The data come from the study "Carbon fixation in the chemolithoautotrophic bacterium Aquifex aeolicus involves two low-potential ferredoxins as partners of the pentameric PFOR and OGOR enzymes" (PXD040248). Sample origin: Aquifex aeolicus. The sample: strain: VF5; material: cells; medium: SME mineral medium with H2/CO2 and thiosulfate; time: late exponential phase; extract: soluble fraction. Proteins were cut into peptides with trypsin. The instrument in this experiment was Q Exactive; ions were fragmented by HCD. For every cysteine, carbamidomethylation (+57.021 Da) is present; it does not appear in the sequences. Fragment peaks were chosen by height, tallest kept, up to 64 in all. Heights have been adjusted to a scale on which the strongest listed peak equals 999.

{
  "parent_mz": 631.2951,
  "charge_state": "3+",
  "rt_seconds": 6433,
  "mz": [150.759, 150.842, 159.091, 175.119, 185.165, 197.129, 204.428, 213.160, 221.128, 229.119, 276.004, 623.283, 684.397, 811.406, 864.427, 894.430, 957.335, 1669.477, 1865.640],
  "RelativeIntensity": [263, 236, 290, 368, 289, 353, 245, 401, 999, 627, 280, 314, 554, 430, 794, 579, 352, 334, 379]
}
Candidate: LDVEDSPNSAGSM(ox)IDAVR
Match confidence: 60%
Other candidates: other (confidence 40%)
Precursor neutral mass: 1890.863 Da
Annotation: y8 = 864.427; b2 = 229.119; y1 = 175.119